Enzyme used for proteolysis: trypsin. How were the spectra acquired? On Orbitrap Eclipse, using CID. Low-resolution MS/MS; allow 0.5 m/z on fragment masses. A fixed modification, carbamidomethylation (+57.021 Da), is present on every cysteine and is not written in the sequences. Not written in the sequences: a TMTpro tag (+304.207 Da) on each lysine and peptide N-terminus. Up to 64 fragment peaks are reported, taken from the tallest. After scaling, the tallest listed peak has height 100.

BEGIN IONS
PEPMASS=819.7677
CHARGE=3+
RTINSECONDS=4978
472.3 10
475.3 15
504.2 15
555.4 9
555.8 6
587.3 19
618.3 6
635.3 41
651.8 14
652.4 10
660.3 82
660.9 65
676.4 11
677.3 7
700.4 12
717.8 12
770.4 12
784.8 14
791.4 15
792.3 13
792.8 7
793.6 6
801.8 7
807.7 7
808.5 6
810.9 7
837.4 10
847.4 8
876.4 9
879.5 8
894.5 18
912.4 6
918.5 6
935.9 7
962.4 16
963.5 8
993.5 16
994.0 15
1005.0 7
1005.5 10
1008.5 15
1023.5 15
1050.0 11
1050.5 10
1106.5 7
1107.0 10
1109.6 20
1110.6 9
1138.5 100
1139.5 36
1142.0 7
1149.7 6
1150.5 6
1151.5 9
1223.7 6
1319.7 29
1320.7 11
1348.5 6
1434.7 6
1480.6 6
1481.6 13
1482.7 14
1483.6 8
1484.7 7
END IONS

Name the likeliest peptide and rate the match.
- AVCPGSFDPITNGHLDIIAR (confidence 0.99)

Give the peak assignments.
y4 at 472.3 | y5 at 587.3 | y6 at 700.4 | y7 at 837.4 | y8 at 894.5 | y9 at 1008.5 | y10 at 1109.6 | y10++ at 555.4 | y12 at 1319.7 | y12++ at 660.3 | y13 at 1434.7 | y13++ at 717.8 | y14++ at 791.4 | b2 at 475.3 | b3 at 635.3 | b6 at 876.4 | b7 at 1023.5 | b8 at 1138.5 | b13++ at 810.9 | b14++ at 879.5 | b15++ at 935.9 | b16++ at 993.5 | b17++ at 1050.0 | b18++ at 1107.0 | b19++ at 1142.0 | b7-H2O at 1005.5 | b13-H2O++ at 801.8 | y10 13C at 1110.6 | b8 13C at 1139.5 | y12 13C at 1320.7

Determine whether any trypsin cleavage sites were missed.
Missed sites: 0.